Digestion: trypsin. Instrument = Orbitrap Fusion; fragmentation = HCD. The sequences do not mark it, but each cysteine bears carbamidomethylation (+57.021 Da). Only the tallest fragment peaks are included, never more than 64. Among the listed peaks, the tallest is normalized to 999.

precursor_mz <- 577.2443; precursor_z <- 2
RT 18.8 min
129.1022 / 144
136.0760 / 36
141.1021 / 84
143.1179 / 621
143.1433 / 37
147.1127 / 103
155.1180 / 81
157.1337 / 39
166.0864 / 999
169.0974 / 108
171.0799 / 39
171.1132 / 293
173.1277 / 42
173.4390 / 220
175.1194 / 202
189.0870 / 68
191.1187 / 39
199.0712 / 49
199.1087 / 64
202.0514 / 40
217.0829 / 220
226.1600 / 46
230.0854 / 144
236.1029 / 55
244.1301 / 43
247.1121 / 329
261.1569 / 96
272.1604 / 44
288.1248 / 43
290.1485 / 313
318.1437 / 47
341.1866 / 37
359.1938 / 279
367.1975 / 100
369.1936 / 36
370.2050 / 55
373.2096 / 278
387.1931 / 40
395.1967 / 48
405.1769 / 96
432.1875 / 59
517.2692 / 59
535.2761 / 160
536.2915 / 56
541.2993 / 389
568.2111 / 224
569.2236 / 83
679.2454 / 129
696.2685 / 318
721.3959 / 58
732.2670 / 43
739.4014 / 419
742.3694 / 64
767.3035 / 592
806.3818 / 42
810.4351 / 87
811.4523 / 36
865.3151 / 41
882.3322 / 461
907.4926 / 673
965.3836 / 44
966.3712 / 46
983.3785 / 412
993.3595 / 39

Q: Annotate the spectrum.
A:
- y(1), 175.1194
- y(2), 290.1485
- y(3), 405.1769
- y(4), 568.2111
- y(5), 696.2685
- y(6), 767.3035
- y(7), 882.3322
- y(8), 983.3785
- b(2), 171.1132
- b(3), 272.1604
- b(4), 387.1931
- y(5)-NH3, 679.2454
- y(7)-NH3, 865.3151
- y(8)-H2O, 965.3836
- y(8)-NH3, 966.3712
- a(2), 143.1179
- a(4), 359.1938

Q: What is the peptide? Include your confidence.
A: GLTDAQM(diox)DDR (90%)

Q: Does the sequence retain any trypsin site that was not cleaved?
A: Missed sites: 0.